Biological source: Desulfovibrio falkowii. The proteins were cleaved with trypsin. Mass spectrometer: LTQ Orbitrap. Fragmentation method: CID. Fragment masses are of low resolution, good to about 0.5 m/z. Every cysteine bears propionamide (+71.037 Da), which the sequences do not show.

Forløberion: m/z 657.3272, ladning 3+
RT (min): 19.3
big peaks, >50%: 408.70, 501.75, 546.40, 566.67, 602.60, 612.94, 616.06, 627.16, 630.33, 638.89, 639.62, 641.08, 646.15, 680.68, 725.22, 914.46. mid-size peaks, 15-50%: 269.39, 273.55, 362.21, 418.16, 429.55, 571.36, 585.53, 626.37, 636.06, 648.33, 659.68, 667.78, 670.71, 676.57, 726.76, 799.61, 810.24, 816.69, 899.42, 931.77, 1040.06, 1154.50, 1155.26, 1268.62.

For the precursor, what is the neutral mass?
The value is 1968.960 Da, the product of (m/z − 1.00728) and 3.

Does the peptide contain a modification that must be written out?
Nope.

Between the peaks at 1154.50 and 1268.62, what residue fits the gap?
The spacing of 114.12 matches asparagine (N), whose residue mass is 114.04.

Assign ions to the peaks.
y3 (418.16) | y4 (546.40) | y9²⁺ (501.75) | y10²⁺ (566.67) | y16²⁺ (899.42) | b7 (725.22) | b11 (1154.50) | b12 (1268.62)

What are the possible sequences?
ATREPVANEADNGVKNER - almost certain, 99%

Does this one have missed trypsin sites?
The sequence shows 2: after R3 and K15.

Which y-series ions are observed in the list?
y3, y4, y9, y10 and y16.

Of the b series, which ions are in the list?
b7, b11 and b12.